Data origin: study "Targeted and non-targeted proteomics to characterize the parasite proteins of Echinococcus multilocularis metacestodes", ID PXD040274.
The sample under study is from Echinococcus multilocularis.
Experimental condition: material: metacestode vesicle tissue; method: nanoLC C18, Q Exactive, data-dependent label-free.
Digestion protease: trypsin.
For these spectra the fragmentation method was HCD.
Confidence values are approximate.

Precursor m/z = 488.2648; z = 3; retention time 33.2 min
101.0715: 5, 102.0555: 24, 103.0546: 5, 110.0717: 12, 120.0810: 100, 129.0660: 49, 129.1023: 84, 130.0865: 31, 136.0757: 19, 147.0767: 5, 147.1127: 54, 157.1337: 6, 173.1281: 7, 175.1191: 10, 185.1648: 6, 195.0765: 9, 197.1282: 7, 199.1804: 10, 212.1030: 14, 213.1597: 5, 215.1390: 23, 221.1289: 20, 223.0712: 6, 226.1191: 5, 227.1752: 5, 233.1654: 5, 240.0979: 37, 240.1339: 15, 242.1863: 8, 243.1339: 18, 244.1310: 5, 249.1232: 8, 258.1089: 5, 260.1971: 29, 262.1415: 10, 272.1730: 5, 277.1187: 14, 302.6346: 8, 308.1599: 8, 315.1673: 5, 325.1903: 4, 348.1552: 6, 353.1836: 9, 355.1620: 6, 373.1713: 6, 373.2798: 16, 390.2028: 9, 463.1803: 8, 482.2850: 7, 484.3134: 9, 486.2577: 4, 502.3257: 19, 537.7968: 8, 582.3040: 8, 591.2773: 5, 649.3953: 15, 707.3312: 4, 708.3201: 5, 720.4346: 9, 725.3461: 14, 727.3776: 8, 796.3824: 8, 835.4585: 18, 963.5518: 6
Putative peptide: EQLEKDAFEILK
Conf.: confident, 99%
Molecular formula: C66H107N15O22 | Explained intensity: 70% | Backbone bonds with an ion: 9 of 11 | Measured neutral mass: 1461.773 Da
Fragment matches: Imm-Q 101.0715 | a1 102.0555 | Imm-F 120.0810 | y1-H2O 129.1023 | y1-NH3 130.0865 | y1 147.1127 | internal-IL-CO 199.1804 | internal-LE-CO 215.1390 | internal-IL 227.1752 | b2-H2O 240.0979 | y2-H2O 242.1863 | internal-LE 243.1339 | internal-KD 244.1310 | internal-FE-CO 249.1232 | b2 258.1089 | y2 260.1971 | internal-FE 277.1187 | internal-KDA 315.1673 | internal-AFE 348.1552 | b3-H2O 353.1836 | internal-EKD-H2O 355.1620 | internal-EKD 373.1713 | y3 373.2798 | internal-FEI 390.2028 | internal-DAFE 463.1803 | y8++ 482.2850 | y4-H2O 484.3134 | internal-LEKD 486.2577 | y4 502.3257 | y9-H2O++ 537.7968 | y5 649.3953 | y6 720.4346 | b6-H2O 725.3461 | b7-H2O 796.3824 | y7 835.4585 | y8 963.5518